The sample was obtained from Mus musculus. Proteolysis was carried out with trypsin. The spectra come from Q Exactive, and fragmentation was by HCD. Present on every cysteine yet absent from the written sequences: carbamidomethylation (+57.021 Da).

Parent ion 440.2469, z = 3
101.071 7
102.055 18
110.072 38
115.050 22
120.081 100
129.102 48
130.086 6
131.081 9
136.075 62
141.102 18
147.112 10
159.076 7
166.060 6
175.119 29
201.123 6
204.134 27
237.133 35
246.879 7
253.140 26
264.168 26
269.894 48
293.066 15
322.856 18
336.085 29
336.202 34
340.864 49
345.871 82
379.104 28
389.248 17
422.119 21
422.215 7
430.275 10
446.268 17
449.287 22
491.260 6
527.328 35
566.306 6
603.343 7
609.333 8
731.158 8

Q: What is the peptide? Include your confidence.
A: VHVIFNYK(+114.04)GK
Match confidence: 0.99

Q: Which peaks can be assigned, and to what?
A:
m/z 110.072: imm. H
m/z 120.081: imm. F
m/z 129.102: y1-H2O
m/z 130.086: y1-NH3
m/z 136.075: imm. Y
m/z 147.112: y1
m/z 204.134: y2
m/z 237.133: b2
m/z 336.202: b3
m/z 446.268: y3
m/z 449.287: b4
m/z 609.333: y4

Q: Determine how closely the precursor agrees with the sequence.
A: m/z calculated: 440.2471. Resulting error: -0.4 ppm.

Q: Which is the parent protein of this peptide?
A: Calreticulin (Calr, P14211), residues 144 to 153.

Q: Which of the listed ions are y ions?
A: y1, y2, y3 and y4.

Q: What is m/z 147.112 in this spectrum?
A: m/z 147.112 is identified as y1, representing the last residue (K), charge 1+.